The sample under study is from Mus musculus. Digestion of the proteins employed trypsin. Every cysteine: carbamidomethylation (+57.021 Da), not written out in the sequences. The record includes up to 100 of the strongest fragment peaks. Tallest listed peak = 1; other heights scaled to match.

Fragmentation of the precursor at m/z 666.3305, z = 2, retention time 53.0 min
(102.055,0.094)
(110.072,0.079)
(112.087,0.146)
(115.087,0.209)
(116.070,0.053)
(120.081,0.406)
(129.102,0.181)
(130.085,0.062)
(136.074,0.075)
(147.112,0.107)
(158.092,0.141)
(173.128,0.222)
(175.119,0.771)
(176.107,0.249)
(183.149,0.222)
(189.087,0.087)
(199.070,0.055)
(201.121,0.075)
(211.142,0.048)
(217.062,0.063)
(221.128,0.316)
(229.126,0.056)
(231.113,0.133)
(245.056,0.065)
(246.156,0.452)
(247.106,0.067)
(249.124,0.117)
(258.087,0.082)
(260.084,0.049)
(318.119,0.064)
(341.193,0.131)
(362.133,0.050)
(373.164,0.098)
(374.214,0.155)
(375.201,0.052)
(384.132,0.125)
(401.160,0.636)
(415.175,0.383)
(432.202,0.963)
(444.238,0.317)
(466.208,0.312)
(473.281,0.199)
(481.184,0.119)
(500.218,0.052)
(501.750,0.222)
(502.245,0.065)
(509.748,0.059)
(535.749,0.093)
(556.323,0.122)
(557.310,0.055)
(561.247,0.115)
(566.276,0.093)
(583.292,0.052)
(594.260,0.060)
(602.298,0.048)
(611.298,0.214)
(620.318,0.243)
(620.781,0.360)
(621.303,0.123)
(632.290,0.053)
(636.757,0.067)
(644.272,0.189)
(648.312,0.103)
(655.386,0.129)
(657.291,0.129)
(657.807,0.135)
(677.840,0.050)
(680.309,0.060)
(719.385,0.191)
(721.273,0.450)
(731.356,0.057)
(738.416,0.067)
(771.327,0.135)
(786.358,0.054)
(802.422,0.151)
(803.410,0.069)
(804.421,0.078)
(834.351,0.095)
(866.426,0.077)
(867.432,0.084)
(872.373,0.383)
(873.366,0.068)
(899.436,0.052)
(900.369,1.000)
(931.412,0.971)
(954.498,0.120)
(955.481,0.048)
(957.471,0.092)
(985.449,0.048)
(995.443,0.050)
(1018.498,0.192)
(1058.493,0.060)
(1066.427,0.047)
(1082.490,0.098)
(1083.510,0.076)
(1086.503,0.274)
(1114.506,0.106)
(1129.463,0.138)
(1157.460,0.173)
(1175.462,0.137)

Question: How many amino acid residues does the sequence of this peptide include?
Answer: It has 11 residues.

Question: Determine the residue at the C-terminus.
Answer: The residue is arginine (R).

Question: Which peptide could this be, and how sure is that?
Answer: SIEDRVQEEAR 99%

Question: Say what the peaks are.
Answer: y1 (175.119) | y2 (246.156) | y3 (375.201) | y5 (632.290) | y6 (731.356) | y7^2+ (444.238) | y8^2+ (501.750) | y9^2+ (566.276) | b2 (201.121) | b8 (957.471) | b9 (1086.503) | y1-NH3 (158.092) | y2-NH3 (229.126) | y9-NH3 (1114.506) | b5-H2O (583.292) | a2 (173.128) | parent-NH3^2+ (657.807) | immonium E (102.055) | immonium R-NH3 (112.087)

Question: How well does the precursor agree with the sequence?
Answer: The error is -0.9 ppm relative to the theoretical m/z of 666.3311.

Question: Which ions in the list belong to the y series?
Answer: y1, y2, y3, y5, y6, y7, y8 and y9.

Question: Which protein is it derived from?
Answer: Cytochrome P450 2C37 (Cyp2c37, P56654), residues 140 to 150 (not unique: other genes encoding it, 3).

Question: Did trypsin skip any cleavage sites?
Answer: Missed after R5; count 1.